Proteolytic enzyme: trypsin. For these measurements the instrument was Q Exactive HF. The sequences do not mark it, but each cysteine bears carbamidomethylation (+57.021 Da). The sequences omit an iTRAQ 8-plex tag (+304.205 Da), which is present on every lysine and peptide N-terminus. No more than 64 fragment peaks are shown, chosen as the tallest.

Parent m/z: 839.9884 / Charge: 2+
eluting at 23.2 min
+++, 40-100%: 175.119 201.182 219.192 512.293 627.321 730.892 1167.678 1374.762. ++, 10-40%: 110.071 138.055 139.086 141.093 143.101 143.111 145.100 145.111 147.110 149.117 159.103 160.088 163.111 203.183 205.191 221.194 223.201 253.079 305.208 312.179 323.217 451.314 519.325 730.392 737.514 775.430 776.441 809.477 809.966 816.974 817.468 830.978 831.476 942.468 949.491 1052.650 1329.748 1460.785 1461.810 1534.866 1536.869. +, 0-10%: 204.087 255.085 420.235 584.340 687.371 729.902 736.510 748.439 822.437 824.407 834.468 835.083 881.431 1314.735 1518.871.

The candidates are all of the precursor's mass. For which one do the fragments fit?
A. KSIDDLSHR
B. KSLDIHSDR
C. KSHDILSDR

Option A, KSIDDLSHR.

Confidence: 95%
Annotation: 175.119 is y1, 312.179 is y2, 512.293 is y4, 627.321 is y5, 942.468 is y8, 737.514 is b1, 1052.650 is b4, 1167.678 is b5, 584.340 is b5²⁺, 830.978 is p-H2O²⁺, 831.476 is p-NH3²⁺, 110.071 is immonium H